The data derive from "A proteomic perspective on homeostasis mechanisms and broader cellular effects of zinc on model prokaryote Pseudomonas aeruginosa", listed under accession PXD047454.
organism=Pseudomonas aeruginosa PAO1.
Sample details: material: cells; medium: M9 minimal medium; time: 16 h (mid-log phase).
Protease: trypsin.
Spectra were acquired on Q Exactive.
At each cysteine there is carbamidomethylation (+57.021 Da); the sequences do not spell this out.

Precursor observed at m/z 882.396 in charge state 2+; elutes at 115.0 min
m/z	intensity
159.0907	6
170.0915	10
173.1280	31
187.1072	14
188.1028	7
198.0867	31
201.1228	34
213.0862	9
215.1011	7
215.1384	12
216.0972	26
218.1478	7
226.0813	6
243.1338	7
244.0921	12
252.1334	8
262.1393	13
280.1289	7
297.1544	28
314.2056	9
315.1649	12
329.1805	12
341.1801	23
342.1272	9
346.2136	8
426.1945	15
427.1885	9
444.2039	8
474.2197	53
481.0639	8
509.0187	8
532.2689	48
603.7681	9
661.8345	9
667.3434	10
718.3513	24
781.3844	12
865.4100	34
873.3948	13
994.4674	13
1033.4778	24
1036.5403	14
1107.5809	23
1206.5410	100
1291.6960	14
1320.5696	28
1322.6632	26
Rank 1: QSVENPDEFWGEQAK (confidence 0.99)
Modified residues: none; Molecular formula: C77H110N20O28; Theoretical neutral mass: 1762.7798 Da; Bonds covered: 10 of 14; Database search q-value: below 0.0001; From protein: Acetyl-coenzyme A synthetase 2 (acsA2, Q9HV66); Position in protein: 30-44; Species: Pseudomonas aeruginosa; Measured neutral mass: 1762.777 Da; Order not shown by the fragments: Q1-S2, P6-D7, G11-E12, A14-K15
Marked peaks: 159.0907 (immonium W), 187.1072 (internal SV), 188.1028 (a2+), 198.0867 (b2-H2O+), 201.1228 (y2-NH3+), 213.0862 (internal PD), 216.0972 (b2+), 218.1478 (y2+), 226.0813 (internal EN-H2O), 244.0921 (internal EN), 297.1544 (b3-H2O+), 315.1649 (b3+), 329.1805 (y3-NH3+), 342.1272 (internal PDE), 346.2136 (y3+), 426.1945 (b4-H2O+), 427.1885 (b4-NH3+), 444.2039 (b4+), 532.2689 (y5+), 603.7681 (y10++), 718.3513 (y6+), 865.4100 (y7+), 873.3948 (parent-H2O++), 994.4674 (y8+), 1206.5410 (y10+), 1320.5696 (y11+)
Probable co-eluting peptide: SLLENTAGVVHGIPDKD (2+), giving 262.1393 (y2+), 314.2056 (b3+), 474.2197 (y4+), 781.3844 (y7+), 1036.5403 (y10+), 1291.6960 (b13+), 1322.6632 (y13+)